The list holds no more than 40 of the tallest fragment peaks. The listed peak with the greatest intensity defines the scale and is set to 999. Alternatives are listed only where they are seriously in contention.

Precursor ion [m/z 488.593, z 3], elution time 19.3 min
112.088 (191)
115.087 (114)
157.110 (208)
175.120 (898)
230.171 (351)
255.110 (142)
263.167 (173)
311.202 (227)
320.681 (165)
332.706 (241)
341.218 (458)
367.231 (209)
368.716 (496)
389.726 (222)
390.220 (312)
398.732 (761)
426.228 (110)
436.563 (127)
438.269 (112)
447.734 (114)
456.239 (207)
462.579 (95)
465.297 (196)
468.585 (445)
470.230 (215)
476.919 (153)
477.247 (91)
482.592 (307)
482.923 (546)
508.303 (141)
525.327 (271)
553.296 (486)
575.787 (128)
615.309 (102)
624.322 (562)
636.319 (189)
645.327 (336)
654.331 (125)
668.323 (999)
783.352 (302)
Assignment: [TMT6plex]-HADDDRPPRR
Chance of being right: 0.99
Modified residues: a TMT 6/10/11-plex tag on the N-terminus | Cleavages seen: 7 of 9 | Stretches of unproven order: P7-R9
Identified fragments:
112.088 (191) immonium R-NH3
115.087 (114) unassigned
157.110 (208) y1-H2O
175.120 (898) y1
230.171 (351) intact tag
255.110 (142) unassigned
263.167 (173) y4 2+
311.202 (227) unassigned
320.681 (165) unassigned
332.706 (241) y5-NH3 2+
341.218 (458) y5 2+
367.231 (209) b1
368.716 (496) unassigned
389.726 (222) y6-H2O 2+
390.220 (312) y6-NH3 2+
398.732 (761) y6 2+
426.228 (110) unassigned
436.563 (127) unassigned
438.269 (112) b2
447.734 (114) y7-NH3 2+
456.239 (207) unassigned
462.579 (95) unassigned
465.297 (196) unassigned
468.585 (445) unassigned
470.230 (215) b6 2+
476.919 (153) unassigned
477.247 (91) unassigned
482.592 (307) parent-H2O 3+
482.923 (546) parent-NH3 3+
508.303 (141) y4-NH3
525.327 (271) y4
553.296 (486) b3
575.787 (128) unassigned
615.309 (102) unassigned
624.322 (562) unassigned
636.319 (189) unassigned
645.327 (336) b9 2+
654.331 (125) unassigned
668.323 (999) b4
783.352 (302) b5

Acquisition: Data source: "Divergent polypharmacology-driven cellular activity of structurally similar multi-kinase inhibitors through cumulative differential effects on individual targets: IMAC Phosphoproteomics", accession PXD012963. The biological material was derived from Homo sapiens. Sample details: strain: NCI-H1155; material: cells; health: lung cancer cell line; dose: 1 µM; time: 3 h; extract: IMAC phosphopeptide enrichment; tmt channels: DMSO vehicle, foretinib, cabozantinib (duplicates each). Digestion of the proteins employed trypsin. Data acquired on Q Exactive.